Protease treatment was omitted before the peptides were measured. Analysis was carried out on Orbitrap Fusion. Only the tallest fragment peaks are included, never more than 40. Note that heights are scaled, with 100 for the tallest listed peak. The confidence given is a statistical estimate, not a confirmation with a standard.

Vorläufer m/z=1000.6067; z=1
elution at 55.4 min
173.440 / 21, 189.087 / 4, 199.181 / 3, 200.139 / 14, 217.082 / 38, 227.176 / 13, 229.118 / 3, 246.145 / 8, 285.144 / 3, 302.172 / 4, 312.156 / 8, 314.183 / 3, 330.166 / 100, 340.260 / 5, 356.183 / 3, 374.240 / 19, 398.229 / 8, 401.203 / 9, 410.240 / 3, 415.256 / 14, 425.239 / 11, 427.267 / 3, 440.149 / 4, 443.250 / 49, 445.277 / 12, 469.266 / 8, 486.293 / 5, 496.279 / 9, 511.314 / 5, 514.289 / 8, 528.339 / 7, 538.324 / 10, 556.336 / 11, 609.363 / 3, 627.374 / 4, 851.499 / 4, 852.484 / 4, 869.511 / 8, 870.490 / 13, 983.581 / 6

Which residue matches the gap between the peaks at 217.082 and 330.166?
Between the peaks lies a gap of 113.084, matching leucine or isoleucine (L/I), for which the residue mass is 113.084.

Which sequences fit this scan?
SELLLAKNI
Match probability: 99%

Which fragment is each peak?
189.087 → a2
199.181 → internal LL-28
200.139 → internal AK
217.082 → b2
227.176 → internal LL
246.145 → y2
302.172 → a3
314.183 → internal AKN
330.166 → b3
340.260 → internal LLL
374.240 → y3
415.256 → a4
425.239 → b4-18
427.267 → y4-18
443.250 → b4
445.277 → y4
528.339 → a5
538.324 → b5-18
556.336 → b5
609.363 → b6-18
627.374 → b6
851.499 → b8-18
852.484 → b8-17
869.511 → b8
983.581 → prec-17